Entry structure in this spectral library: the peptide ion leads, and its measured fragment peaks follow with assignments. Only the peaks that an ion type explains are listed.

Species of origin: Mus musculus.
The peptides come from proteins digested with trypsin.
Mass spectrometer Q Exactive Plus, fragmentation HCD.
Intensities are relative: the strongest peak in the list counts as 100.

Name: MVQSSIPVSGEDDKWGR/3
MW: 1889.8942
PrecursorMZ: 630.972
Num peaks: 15
175.118 25 y1
203.121 89 a2
231.116 21 b2
359.175 14 b3
389.127 15 int(SGED)
418.217 16 y3
525.232 30 y9 2+
546.311 24 y4
623.294 100 y11 2+
661.340 16 y5
776.369 8 y6
962.430 26 y8
1049.463 53 y9
1148.526 23 y10
1245.583 98 y11
Confidence: firm

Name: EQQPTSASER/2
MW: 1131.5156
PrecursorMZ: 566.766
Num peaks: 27
84.045 17 imm. E-H2O
101.072 22 imm. Q
102.056 8 a1
171.113 5 int(PT-CO)
175.119 14 y1
199.108 2 int(PT)
230.114 1 a2
240.098 34 b2-H2O
241.081 4 b2-NH3
257.124 6 int(QQ)
258.109 13 b2
286.150 2 y2-H2O
304.163 5 y2
368.156 10 b3-H2O
374.185 8 y7 2+
386.167 4 b3
391.194 8 y3
429.212 11 y8-H2O 2+
462.232 8 y4
549.263 17 y5
650.310 11 y6
729.356 7 y7-H2O
730.346 4 y7-NH3
747.365 100 y7
857.416 1 y8-H2O
858.404 7 y8-NH3
875.424 14 y8
Confidence: firm

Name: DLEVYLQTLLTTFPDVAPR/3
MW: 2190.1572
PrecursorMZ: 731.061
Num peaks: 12
175.119 16 y1
201.124 87 a2
229.118 40 b2
327.680 11 y6 2+
358.160 46 b3
401.216 11 y7 2+
442.276 44 y4
457.229 11 b4
654.357 100 y6
801.433 9 y7
902.481 15 y8
1116.601 33 y10
Confidence: firm